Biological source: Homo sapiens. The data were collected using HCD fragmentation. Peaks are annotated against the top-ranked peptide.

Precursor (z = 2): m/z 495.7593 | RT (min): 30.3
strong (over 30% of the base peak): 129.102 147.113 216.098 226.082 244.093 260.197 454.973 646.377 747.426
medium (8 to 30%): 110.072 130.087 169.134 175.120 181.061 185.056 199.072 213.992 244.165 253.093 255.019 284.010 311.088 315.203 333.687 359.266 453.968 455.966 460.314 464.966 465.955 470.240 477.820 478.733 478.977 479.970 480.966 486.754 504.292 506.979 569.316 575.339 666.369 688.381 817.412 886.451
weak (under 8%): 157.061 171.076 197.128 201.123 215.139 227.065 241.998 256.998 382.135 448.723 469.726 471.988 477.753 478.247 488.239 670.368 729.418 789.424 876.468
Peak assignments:
  129.102 y1-H2O
  130.087 y1-NH3
  147.113 y1
  201.123 internal TV
  216.098 a2
  226.082 b2-H2O
  227.065 b2-NH3
  244.093 b2
  260.197 y2
  359.266 y3
  460.314 y4
  486.754 parent-H2O++
  575.339 y5
  646.377 y6
  729.418 y7-H2O
  747.426 y7
  876.468 y8
Candidate sequences:
- NETADTVLK [99%]
Modifications: none
Elemental formula: C41H71N11O17
From protein: Prefoldin subunit 3 (VBP1, P61758)
Position in protein: 43-51
Observed mass: 989.504 Da
Order not shown by the fragments: none